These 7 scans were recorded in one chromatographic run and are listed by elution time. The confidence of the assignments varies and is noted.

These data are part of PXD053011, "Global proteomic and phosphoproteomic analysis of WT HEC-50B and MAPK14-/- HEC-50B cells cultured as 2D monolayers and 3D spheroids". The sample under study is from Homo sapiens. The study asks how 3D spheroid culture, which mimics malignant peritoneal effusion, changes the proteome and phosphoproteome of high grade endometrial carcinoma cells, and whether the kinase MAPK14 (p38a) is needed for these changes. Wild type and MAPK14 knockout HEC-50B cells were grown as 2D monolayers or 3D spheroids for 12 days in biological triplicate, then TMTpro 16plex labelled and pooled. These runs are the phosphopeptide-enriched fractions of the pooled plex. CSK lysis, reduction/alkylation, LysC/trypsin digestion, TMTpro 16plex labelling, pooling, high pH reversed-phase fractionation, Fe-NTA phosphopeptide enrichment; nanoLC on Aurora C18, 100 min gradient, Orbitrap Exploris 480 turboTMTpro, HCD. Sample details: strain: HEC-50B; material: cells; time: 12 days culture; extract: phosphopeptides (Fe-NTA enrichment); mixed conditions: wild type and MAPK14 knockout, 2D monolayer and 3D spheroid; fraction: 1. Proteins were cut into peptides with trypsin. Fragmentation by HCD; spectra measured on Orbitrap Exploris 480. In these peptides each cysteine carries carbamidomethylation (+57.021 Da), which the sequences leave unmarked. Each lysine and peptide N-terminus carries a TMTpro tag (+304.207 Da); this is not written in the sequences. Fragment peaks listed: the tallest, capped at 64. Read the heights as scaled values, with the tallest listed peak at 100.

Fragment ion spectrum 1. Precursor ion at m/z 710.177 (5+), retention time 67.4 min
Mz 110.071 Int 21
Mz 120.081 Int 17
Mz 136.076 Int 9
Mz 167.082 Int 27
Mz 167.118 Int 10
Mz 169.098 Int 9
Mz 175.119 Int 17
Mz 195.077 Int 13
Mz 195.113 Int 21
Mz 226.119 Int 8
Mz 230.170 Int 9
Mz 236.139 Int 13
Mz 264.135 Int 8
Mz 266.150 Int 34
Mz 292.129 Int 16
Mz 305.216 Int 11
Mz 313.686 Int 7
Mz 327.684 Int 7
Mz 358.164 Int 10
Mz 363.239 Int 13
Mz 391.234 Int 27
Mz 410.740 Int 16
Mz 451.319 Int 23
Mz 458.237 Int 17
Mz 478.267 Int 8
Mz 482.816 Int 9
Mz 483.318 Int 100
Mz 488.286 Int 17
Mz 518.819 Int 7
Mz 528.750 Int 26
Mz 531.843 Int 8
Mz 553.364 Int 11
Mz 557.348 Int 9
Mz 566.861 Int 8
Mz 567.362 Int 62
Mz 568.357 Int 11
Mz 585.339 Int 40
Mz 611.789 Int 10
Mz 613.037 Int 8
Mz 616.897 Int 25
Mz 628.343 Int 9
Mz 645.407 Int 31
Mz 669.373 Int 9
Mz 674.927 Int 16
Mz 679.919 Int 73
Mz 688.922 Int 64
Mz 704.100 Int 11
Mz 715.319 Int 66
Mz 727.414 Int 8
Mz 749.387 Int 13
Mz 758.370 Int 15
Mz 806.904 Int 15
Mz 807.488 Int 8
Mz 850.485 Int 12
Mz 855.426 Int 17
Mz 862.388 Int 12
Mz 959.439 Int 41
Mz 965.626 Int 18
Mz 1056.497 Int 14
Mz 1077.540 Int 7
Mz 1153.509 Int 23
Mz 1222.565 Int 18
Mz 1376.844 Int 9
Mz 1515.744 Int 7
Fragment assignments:
120.081 imm(F)
167.118 int. PP-CO
169.098 int. PA
175.119 y(1)
195.113 int. PP
266.150 int. PPA
305.216 whole tag
358.164 y(6)++
391.234 int. PPPV
458.237 y(4)
483.318 b(3)++
488.286 int. PPPPV
528.750 y(9)++
531.843 b(4)++
567.362 b(5)++
585.339 int. PPPPPV
611.789 y(11)-H3PO4++
616.897 b(6)++
645.407 b(7)++
679.919 b(8)-H2O++
688.922 b(8)++
715.319 y(6)
758.370 y(14)-H3PO4++
806.904 y(15)-H3PO4++
855.426 y(16)-H3PO4++
862.388 y(7)
959.439 y(8)
965.626 b(3)
1056.497 y(9)
1222.565 y(11)-H3PO4
1376.844 b(8)
1515.744 y(14)-H3PO4
Top candidate: KLDPAVGSPPAPPPPPVPS[Phospho]PPFPCPADR isolated at M+1
Est. probability: 99%
Elemental formula: C148[13C]14H252N35[15N]4O45PS; Order not shown by the fragments: K1-D3, P9-S19, P23-C24, P25-D27

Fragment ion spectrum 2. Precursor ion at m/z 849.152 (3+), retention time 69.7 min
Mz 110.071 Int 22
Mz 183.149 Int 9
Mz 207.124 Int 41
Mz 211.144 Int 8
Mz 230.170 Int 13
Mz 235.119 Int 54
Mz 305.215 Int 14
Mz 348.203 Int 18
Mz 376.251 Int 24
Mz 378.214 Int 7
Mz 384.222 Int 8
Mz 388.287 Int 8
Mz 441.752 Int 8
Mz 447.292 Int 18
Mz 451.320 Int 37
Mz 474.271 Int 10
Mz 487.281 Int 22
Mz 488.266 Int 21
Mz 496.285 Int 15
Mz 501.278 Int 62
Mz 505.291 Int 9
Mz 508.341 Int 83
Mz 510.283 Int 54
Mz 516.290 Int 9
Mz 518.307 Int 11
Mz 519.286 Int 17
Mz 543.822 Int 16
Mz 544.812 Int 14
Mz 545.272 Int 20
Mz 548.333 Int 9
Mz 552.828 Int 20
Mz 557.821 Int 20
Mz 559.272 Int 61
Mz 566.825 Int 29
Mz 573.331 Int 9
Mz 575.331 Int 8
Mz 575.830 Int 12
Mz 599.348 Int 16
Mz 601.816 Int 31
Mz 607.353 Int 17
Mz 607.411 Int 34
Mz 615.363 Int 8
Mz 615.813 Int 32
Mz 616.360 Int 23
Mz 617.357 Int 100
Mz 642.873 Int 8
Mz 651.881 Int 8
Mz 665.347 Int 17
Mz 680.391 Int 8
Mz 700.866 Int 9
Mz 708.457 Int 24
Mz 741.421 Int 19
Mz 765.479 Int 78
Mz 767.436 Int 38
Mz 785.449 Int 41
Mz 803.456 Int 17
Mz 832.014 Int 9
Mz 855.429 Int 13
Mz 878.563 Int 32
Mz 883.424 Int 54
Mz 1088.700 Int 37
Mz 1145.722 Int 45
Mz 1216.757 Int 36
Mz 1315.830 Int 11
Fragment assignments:
110.071 imm(H)
183.149 int. PL-CO
207.124 int. PH-CO
211.144 int. PL
235.119 int. PH
305.215 whole tag
348.203 int. PHL
376.251 b(1)
447.292 b(2)
451.320 y(1)
508.341 y(2)
510.283 b(8)-H3PO4++
516.290 int. PAPHL
518.307 int. PHLVA
548.333 b(3)
559.272 b(8)++
566.825 b(9)-H3PO4++
575.331 int. PHLVAG
607.411 y(3)
615.363 int. PAPHLV
615.813 b(9)++
616.360 b(10)-H3PO4++
617.357 b(4)-H3PO4
651.881 b(11)-H3PO4++
665.347 b(10)++
680.391 b(12)-H3PO4++
700.866 b(11)++
708.457 y(4)
765.479 y(5)
785.449 b(6)-H3PO4
832.014 y(14)++
855.429 a(6)
878.563 y(6)
883.424 b(6)
1088.700 y(8)
1145.722 y(9)
1216.757 y(10)
1315.830 y(11)
Top candidate: AATS[Phospho]PAPHLVAGPLLGTVGK
Est. probability: 98%
Elemental formula: C100[13C]14H192N25[15N]4O33P; Order not shown by the fragments: S4-A6, P7-H8, P13-L14

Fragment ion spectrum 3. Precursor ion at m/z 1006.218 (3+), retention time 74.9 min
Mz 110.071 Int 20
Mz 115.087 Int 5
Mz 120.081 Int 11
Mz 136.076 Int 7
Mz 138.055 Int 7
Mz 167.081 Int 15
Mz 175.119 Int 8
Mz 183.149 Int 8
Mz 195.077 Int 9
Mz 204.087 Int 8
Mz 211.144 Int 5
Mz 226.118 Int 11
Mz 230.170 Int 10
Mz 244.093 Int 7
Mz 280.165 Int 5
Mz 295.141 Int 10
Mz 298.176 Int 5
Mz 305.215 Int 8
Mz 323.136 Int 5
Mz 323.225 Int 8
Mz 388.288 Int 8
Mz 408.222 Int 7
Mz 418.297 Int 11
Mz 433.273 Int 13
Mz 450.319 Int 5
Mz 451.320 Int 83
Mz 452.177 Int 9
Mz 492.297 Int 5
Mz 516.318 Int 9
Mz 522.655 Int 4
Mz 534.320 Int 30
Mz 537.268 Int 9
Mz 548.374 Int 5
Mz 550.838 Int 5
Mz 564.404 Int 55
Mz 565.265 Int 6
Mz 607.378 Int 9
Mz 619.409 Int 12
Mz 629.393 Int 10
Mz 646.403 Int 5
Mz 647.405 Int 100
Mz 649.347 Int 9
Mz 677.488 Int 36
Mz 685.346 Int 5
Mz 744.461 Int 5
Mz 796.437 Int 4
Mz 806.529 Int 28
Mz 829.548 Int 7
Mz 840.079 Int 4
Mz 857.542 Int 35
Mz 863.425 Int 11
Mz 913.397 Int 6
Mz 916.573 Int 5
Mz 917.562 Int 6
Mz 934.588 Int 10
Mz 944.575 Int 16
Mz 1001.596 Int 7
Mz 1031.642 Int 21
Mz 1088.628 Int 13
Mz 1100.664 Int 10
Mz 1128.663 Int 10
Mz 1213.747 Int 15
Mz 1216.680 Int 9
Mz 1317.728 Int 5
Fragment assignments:
183.149 int. LP-CO
211.144 int. LP
226.118 int. PQ
280.165 int. PIS-H2O
298.176 int. PIS
305.215 whole tag
433.273 b(1)
451.320 y(1)
534.320 b(2)
550.838 y(7)-H3PO4++
564.404 y(2)
607.378 y(8)-H3PO4++
619.409 a(3)
629.393 b(3)-H2O
647.405 b(3)
677.488 y(3)
744.461 b(4)
806.529 y(4)
829.548 a(5)
857.542 b(5)
916.573 y(5)-H2O
917.562 y(5)-NH3
934.588 y(5)
944.575 b(6)
1001.596 b(7)
1031.642 y(6)
1088.628 b(8)
1100.664 y(7)-H3PO4
1213.747 y(8)-H3PO4
1216.680 b(9)
1317.728 b(10)
Top candidate: QTLPISGSQTGSSGVIS[Phospho]PQELLK isolated at M+1
Est. probability: 99%
Elemental formula: C116[13C]14H222N29[15N]4O45P; Order not shown by the fragments: G11-S17

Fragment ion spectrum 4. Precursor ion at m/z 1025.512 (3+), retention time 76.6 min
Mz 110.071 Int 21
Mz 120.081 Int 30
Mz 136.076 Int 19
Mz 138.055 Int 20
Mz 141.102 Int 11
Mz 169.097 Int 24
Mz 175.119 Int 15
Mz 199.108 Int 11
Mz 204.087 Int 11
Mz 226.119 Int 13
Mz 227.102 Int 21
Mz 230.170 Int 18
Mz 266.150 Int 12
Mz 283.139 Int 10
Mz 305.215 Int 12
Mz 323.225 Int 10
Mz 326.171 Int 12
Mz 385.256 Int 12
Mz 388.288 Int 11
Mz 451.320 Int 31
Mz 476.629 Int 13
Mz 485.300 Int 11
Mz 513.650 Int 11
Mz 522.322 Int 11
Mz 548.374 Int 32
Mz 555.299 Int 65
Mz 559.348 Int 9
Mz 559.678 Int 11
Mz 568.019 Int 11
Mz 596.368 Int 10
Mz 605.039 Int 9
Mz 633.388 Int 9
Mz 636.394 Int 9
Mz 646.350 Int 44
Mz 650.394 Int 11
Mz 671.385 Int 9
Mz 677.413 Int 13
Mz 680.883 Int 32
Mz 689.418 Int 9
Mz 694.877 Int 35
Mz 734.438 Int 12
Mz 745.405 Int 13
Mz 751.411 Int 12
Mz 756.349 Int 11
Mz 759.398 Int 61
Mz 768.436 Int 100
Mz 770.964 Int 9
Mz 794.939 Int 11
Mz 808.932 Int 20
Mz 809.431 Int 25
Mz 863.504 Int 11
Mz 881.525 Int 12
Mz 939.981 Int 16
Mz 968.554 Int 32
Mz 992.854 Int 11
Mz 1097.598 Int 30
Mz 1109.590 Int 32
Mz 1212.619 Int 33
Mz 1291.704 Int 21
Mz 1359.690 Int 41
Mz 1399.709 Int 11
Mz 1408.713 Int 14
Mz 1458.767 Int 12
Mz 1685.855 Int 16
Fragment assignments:
120.081 imm(F)
141.102 int. PA-CO
169.097 int. PA
175.119 y(1)
199.108 int. TP
227.102 int. PE
283.139 int. PAN
305.215 whole tag
326.171 int. PEV
385.256 y(3)
555.299 b(7)++
646.350 b(9)-H3PO4++
671.385 y(6)
694.877 b(10)-H3PO4++
751.411 y(7)-NH3
759.398 b(11)-H3PO4++
768.436 y(7)
808.932 b(12)-H3PO4++
809.431 b(12)-H3PO4++ iso1
863.504 y(8)-H2O
881.525 y(8)
939.981 b(14)-H3PO4++
968.554 y(9)
1097.598 y(10)
1109.590 b(7)
1212.619 y(11)
1291.704 b(9)-H3PO4
1359.690 y(12)
1458.767 y(13)
Top candidate: RVTFGEDLS[Phospho]PEVFDESLPANTPLR isolated at M+1
Est. probability: 99%
Elemental formula: C127[13C]7H211N32[15N]2O46P; Order not shown by the fragments: R1-D7, L8-E11, A19-T21, P22-L23

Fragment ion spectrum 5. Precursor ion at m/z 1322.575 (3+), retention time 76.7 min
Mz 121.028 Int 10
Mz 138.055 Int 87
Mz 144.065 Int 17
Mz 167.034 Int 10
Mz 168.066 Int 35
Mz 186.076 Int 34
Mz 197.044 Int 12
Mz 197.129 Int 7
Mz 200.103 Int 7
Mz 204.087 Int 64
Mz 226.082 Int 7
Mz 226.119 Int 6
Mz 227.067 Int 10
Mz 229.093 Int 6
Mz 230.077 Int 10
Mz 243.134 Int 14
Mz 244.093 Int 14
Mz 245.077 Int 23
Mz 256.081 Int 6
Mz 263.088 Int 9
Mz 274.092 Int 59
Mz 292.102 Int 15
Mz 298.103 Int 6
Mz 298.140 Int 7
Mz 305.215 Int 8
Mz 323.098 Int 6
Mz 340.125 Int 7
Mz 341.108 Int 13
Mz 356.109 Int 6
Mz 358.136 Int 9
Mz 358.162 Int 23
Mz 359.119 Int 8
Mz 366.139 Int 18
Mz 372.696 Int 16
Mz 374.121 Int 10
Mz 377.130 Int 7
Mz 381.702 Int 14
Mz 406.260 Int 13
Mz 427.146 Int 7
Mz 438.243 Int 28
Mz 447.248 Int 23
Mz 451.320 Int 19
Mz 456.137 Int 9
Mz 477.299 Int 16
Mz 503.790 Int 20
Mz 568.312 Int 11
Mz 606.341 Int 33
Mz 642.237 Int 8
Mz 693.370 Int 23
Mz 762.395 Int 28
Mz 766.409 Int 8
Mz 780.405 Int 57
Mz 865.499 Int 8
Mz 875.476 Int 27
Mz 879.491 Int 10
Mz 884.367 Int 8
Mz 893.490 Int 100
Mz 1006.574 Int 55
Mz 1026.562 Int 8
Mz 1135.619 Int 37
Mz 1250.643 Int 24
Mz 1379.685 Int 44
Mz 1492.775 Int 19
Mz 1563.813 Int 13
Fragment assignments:
200.103 int. AQ
226.082 int. EN-H2O
229.093 int. NN
230.077 int. ND
243.134 int. LE
244.093 int. EN
245.077 y(2)-H2O
263.088 y(2)
305.215 whole tag
340.125 int. ENN-H2O
356.109 int. EDE-H2O
358.136 int. ENN
358.162 int. LED
359.119 y(3)-H2O
374.121 int. EDE
377.130 y(3)
406.260 b(1)
477.299 b(2)
606.341 b(3)
693.370 b(4)
762.395 b(5)-H2O
780.405 b(5)
865.499 a(6)
875.476 b(6)-H2O
893.490 b(6)
1006.574 b(7)
1135.619 b(8)
1250.643 b(9)
1379.685 b(10)
1492.775 b(11)
1563.813 b(12)
Top candidate: TAESSLLEDEIAQGEELDS[Phospho]LDGGDEIENNENDE isolated at M+2
Est. probability: 80%
Close rivals: anything else (prob. 20%)

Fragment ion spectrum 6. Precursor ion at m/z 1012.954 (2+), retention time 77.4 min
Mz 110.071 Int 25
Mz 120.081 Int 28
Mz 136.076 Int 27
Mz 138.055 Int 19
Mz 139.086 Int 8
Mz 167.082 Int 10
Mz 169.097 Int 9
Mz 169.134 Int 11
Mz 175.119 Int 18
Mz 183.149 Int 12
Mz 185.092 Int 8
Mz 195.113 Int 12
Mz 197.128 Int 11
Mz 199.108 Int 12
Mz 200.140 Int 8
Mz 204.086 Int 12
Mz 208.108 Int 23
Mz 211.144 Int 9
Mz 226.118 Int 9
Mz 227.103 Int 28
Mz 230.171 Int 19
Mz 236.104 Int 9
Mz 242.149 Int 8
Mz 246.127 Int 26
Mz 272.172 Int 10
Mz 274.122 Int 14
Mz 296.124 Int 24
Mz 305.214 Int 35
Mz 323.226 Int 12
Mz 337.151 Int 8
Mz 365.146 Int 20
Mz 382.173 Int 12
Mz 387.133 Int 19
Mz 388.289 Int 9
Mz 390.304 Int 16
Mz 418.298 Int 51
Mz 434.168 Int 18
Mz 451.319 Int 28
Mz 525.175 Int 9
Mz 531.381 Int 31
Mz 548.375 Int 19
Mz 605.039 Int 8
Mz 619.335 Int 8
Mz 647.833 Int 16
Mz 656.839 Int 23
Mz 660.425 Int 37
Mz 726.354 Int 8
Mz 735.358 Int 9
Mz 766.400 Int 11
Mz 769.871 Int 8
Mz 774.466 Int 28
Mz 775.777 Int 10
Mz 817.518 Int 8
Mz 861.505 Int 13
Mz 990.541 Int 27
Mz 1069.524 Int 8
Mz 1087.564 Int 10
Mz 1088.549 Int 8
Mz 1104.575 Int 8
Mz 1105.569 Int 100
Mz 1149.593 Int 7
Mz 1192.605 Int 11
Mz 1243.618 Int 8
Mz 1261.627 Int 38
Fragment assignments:
120.081 imm(F)
305.214 whole tag
387.133 int. PEC
390.304 a(1)
418.298 b(1)
531.381 b(2)
660.425 b(3)
774.466 b(4)
861.505 b(5)
990.541 b(6)
1087.564 b(7)-H2O
1088.549 b(7)-NH3
1105.569 b(7)
1192.605 b(8)
1261.627 b(9)-H3PO4
Top candidate: ILENSEDSS[Phospho]PECLF isolated at M+1
Est. probability: 85%
Close rivals: anything else (prob. 15%)
Elemental formula: C77[13C]7H132N17[15N]2O34PS; Order not shown by the fragments: S9-F14

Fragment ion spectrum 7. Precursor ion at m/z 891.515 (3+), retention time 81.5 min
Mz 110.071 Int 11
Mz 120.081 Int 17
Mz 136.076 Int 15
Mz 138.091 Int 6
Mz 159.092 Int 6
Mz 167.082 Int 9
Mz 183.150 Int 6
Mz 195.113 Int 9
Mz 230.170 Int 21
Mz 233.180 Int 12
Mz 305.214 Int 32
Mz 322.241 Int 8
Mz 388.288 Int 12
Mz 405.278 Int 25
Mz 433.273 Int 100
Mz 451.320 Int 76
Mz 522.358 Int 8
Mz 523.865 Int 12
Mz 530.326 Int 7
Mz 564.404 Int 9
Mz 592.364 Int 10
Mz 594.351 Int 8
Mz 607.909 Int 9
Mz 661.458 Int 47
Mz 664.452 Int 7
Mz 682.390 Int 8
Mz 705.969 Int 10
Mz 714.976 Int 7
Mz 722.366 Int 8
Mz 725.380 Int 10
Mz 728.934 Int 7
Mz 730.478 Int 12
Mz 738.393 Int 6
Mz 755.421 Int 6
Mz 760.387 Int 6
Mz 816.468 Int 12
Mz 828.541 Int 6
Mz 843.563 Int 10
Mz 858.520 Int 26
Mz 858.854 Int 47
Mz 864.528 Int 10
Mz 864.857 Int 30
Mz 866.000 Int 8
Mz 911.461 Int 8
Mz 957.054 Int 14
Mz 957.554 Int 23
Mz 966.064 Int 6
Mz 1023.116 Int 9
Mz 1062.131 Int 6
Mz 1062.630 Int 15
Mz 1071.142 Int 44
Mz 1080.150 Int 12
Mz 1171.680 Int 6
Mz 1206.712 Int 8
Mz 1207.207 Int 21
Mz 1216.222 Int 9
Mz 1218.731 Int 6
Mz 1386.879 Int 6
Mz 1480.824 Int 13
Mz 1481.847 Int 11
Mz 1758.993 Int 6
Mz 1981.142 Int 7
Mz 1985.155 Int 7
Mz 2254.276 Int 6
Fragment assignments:
120.081 imm(F)
136.076 imm(Y)
195.113 int. PP
305.214 whole tag
405.278 a(1)
433.273 b(1)
451.320 y(1)
530.326 b(2)
564.404 y(2)
594.351 b(7)++
661.458 y(3)
682.390 y(14)+++
730.478 y(4)-H3PO4
755.421 int. PPYQLR
816.468 b(11)++
843.563 y(5)-H3PO4
858.520 p-H3PO4+++
858.854 p-H3PO4+++ iso1
866.000 b(12)++
957.054 b(14)-H3PO4++
957.554 b(14)-H3PO4++ iso1
1062.131 b(16)-H3PO4++
1062.630 b(16)-H3PO4++ iso1
1071.142 y(16)-H3PO4++
1386.879 y(10)-H3PO4
Top candidate: QPPYQLRPSLFVLS[Phospho]PIK isolated at M+1
Est. probability: 99%
Elemental formula: C111[13C]14H202N25[15N]4O32P; Order not shown by the fragments: Y4-R7, P8-F11, L13-S14